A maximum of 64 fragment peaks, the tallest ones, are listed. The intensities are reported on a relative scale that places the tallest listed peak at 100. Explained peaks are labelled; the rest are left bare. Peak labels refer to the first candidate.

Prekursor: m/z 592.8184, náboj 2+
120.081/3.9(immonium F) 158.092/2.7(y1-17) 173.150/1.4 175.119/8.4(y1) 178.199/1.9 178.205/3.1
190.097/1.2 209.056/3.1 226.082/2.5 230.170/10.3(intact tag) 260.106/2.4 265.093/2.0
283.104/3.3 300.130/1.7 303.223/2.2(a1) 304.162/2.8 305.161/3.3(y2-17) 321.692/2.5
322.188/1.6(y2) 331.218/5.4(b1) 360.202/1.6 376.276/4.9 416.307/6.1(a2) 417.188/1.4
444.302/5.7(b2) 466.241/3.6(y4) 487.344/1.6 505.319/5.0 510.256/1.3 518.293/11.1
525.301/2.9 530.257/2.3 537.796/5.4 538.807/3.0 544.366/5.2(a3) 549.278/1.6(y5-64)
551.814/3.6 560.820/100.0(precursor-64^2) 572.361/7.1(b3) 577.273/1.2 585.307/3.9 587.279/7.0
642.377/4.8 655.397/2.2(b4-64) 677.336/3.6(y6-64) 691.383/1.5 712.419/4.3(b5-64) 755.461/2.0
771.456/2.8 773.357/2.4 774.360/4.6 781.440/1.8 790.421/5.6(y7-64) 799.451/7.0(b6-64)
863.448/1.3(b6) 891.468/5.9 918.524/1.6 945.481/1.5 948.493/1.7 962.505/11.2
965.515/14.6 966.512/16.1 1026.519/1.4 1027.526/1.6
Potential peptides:
* [+229.1629]-TIQM[+15.9949]GSFR (confident, 99%)
Modified residues: a TMT 6/10/11-plex tag on the N-terminus and oxidation on M4
Chemical formula: C48[13C]4H86N13[15N]O15S
Matched intensity: 55%
Bonds covered: 6 of 7
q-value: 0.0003
Observed mass: 1183.622 Da
Stretches of unproven order: G5-S6

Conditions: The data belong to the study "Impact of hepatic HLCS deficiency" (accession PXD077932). Species of origin: Mus musculus. Sample conditions: run type: fraction series; material: liver; genotype: Hlcs floxed; time: 24 h fasted; tmt mix: eGFP-injected control and iCre-injected Hlcs liver knockout; fraction: 14. The peptides come from proteins digested with trypsin. Instrument: Orbitrap Fusion Lumos; fragmentation: HCD.